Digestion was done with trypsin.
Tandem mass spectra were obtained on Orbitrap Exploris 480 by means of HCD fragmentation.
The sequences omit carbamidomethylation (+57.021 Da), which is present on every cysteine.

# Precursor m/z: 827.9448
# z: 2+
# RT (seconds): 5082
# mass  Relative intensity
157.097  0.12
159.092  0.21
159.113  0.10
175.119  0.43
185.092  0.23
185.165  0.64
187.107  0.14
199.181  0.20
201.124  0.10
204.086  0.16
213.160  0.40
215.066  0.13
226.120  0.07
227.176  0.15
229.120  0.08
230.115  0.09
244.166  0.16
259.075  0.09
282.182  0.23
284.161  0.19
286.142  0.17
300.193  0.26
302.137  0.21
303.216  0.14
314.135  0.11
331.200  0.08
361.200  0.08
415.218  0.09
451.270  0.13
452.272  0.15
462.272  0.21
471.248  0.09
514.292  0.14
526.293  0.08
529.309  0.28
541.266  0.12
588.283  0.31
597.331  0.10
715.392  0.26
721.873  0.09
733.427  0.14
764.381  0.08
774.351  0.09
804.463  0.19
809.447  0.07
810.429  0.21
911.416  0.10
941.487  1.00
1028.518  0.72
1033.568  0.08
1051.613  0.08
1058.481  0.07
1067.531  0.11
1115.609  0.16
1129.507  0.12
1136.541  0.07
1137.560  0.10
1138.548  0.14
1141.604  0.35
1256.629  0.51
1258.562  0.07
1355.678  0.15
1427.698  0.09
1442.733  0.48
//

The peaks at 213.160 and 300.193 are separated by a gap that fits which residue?
The gap comes to 87.033. The residue that fits is serine (S), residue mass 87.032.

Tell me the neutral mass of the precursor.
Computed: 1653.875 Da. Method: (m/z − 1.00728) × 2.

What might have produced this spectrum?
IVSVDLSPEWPEKR
Match confidence: confident, 99%
Not ruled out: n/a

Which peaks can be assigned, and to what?
157.097 (int. SP-CO), 159.092 (immonium W), 159.113 (int. VS-CO), 175.119 (y1), 185.092 (int. SP), 185.165 (a2), 187.107 (int. VS), 201.124 (int. LS), 213.160 (b2), 229.120 (int. DL), 282.182 (b3-H2O), 300.193 (b3), 302.137 (int. SVD), 303.216 (y2), 314.135 (int. SPE), 415.218 (int. SVDL), 471.248 (y7++), 514.292 (b5), 529.309 (y4), 715.392 (y5), 721.873 (y12++), 941.487 (y7), 1028.518 (y8), 1141.604 (y9), 1256.629 (y10), 1442.733 (y12)

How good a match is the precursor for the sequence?
The error is +1.5 ppm, given a calculated m/z of 827.9436.

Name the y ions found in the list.
y1, y2, y4, y5, y7, y8, y9, y10 and y12.

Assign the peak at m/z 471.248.
The peak at m/z 471.248 is y7++: the last 7 residues (PEWPEKR), charge 2+.